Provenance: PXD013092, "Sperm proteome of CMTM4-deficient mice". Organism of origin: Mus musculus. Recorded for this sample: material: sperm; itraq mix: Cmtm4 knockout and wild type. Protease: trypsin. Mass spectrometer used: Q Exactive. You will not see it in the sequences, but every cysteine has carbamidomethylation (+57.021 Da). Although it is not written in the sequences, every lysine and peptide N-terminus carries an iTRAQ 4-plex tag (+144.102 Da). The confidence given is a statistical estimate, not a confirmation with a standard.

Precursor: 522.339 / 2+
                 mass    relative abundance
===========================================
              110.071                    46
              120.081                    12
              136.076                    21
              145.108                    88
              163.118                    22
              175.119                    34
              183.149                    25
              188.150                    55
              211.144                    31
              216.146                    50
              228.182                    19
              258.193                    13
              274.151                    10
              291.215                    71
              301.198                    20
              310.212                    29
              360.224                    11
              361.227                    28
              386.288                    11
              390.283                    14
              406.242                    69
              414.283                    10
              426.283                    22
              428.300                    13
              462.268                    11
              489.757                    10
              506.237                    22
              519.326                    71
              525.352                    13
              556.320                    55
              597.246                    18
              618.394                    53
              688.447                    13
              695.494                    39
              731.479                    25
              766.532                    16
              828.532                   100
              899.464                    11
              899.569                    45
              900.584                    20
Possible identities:
- APLVLKD (firm, 99%)
Mods: only the fixed ones; Monoisotopic mass: 1042.6630 Da
Assignments:
* 145.108 = tag ion
* 188.150 = a1
* 216.146 = b1
* 310.212 = PLV internal
* 406.242 = y2
* 426.283 = b3
* 519.326 = y3
* 525.352 = b4
* 618.394 = y4
* 695.494 = PLVLK internal
* 731.479 = y5
* 828.532 = y6